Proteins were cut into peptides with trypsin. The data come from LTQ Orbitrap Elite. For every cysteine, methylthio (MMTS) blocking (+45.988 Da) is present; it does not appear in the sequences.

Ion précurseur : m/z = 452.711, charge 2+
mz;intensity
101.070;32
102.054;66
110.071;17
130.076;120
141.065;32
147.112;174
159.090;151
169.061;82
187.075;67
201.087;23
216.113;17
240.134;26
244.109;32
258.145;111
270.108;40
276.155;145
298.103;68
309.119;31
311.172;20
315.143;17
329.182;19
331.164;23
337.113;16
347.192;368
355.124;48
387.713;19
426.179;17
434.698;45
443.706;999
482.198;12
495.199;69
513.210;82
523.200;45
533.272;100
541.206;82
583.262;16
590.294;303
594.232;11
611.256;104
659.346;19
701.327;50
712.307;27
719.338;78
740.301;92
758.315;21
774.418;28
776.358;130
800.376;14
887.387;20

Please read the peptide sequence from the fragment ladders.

With m/z 452.711 and charge 2+, the precursor has a neutral mass of 903.407 Da.

y series, read from the C-terminus, starting from water plus a proton (19.018):
y1 147.112: +128.094 = K
y2 276.155: +129.043 = E
y3 347.192: +71.037 = A
y4 533.272: +186.080 = W
y5 590.294: +57.022 = G
y6 719.338: +129.044 = E
y7 776.358: +57.020 = G
Going from the last y ion to the whole peptide (MH+): 128.06 = Q

Sequence matched: QGEGWAEK (theoretical mass 903.409 Da).

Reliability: near certain
What each peak is: 443.706 = prec-H2O++; 347.192 = y3; 590.294 = y5; 147.112 = y1; 159.090 = imm. W; 276.155 = y2; 776.358 = y7; 258.145 = y2-H2O; 611.256 = b6-H2O; 533.272 = y4; 740.301 = b7-H2O; 169.061 = b2-NH3; 541.206 = b5-NH3; 719.338 = y6; 298.103 = b3-NH3; 102.054 = imm. E; 701.327 = y6-H2O; 355.124 = b4-NH3; 244.109 = GW internal; 101.070 = a1; 201.087 = AE internal; 758.315 = b7; 329.182 = y3-H2O; 216.113 = GW-CO internal; 315.143 = GWA internal